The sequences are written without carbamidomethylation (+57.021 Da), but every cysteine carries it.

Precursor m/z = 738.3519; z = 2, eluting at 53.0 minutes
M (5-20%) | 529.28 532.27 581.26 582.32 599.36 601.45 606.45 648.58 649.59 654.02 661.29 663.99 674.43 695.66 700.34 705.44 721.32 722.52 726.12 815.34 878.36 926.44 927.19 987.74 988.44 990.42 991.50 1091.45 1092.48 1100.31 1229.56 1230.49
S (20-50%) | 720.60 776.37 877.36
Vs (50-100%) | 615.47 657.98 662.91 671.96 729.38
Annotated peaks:
532.27: y4
661.29: y5 +E
776.37: y6 +D
877.36: y7 +T
990.42: y8 +L
1091.45: y9 +T
674.43: y12++ +GAQ
599.36: b7
700.34: b8 +T
815.34: b9 +D
1229.56: b12 +ERE
615.47: b12++
671.96: b13++ +I
601.45: y10-H2O++
581.26: b7-H2O
926.44: b10-H2O
729.38: precursor-H2O++
878.36: y7 isotope
991.50: y8 isotope
1092.48: y9 isotope
1230.49: b12 isotope
Assignment: GAGAQTLTDEREID [99%]
Modifications: none; Precursor mass error: -0.5 ppm; Explained intensity: 61%; Cleavages seen: 9 of 13; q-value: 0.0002; From protein: Mitochondria-eating protein C-terminal domain-containing protein (A0A8W8KSA7); Order taken from the database: G1-A2, G3-Q5, R11-E12

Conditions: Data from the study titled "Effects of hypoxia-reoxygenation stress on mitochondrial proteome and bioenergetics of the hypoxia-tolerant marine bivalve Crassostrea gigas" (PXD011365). The analysed material came from Magallana gigas. Experimental condition: material: gill mitochondria; extract: phosphoprotein-enriched mitochondrial proteins. Proteolytic enzyme: trypsin. How were the ions fragmented? By CID. Low-resolution MS/MS; allow 0.5 m/z on fragment masses.